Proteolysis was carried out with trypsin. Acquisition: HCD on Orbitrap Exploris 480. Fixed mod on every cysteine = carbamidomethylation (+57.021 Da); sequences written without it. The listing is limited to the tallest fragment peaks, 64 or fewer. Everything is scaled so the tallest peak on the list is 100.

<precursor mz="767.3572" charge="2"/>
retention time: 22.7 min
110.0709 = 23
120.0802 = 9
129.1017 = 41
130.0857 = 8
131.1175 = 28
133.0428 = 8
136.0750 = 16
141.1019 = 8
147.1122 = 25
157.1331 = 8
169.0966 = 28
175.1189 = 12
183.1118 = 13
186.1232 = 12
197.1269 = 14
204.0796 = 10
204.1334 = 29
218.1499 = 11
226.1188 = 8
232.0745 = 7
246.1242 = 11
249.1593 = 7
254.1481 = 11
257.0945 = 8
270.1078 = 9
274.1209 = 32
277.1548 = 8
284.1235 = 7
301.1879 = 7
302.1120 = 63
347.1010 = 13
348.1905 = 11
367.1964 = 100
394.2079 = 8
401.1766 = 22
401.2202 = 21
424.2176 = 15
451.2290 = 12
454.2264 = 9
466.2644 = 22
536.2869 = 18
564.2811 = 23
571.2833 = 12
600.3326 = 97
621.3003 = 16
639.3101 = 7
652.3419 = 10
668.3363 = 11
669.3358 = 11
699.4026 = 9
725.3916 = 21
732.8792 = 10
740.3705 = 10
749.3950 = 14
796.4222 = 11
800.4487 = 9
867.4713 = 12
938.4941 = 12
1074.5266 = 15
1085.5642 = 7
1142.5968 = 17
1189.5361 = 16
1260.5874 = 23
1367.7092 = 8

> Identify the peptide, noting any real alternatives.
ICADGGCTVPGDIAK (99%)

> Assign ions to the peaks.
m/z 129.1017: y1-H2O
m/z 130.0857: y1-NH3
m/z 133.0428: imm(C(cam))
m/z 147.1122: y1
m/z 218.1499: y2
m/z 246.1242: a2
m/z 254.1481: int. VPG
m/z 270.1078: int. PGD
m/z 274.1209: b2
m/z 347.1010: int. CAD
m/z 454.2264: int. PGDIA
m/z 600.3326: y6
m/z 699.4026: y7
m/z 800.4487: y8
m/z 1074.5266: y11
m/z 1189.5361: y12
m/z 1260.5874: y13

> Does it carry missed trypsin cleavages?
It has none.

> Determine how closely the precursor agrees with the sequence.
m/z (calc) = 767.3554; error = +2.3 ppm.

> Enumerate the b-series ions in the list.
b2.

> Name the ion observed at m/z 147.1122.
m/z 147.1122 = y1; the last residue (K), charge 1+.